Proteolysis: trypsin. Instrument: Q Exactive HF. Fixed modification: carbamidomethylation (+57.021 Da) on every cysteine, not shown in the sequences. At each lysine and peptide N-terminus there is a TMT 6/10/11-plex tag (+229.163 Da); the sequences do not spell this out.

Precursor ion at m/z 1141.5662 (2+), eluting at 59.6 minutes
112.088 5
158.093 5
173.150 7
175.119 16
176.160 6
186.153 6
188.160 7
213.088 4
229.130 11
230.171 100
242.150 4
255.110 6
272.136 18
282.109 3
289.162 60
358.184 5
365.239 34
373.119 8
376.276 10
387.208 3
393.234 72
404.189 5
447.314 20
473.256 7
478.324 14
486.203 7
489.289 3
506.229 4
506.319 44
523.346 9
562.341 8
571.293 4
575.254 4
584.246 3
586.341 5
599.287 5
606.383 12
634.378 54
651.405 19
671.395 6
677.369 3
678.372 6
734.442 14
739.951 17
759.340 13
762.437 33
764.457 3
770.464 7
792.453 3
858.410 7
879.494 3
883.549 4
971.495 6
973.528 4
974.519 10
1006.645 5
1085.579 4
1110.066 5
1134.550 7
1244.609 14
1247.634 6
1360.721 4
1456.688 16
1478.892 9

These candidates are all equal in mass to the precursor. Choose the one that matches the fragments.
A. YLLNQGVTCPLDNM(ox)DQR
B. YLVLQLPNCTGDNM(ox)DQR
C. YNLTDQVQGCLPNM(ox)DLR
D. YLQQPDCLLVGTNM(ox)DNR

D - YLQQPDCLLVGTNM(ox)DNR.

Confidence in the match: high
Peak assignments:
mz,ion
112.088,imm(R-NH3)
158.093,y(1)-NH3
175.119,y(1)
213.088,internal PD
230.171,tag ion
242.150,internal LQ
272.136,y(2)-NH3
289.162,y(2)
365.239,a(1)
373.119,internal PDC
387.208,internal CLL
393.234,b(1)
404.189,y(3)
478.324,a(2)
486.203,internal PDCL
506.319,b(2)
599.287,internal PDCLL
606.383,a(3)
634.378,b(3)
734.442,a(4)
759.340,y(7)-CH4SO
762.437,b(4)
858.410,y(8)-CH4SO
971.495,y(9)-CH4SO
974.519,b(6)
1134.550,b(7)
1244.609,y(11)-CH4SO
1247.634,b(8)
1360.721,b(9)
1456.688,y(13)-CH4SO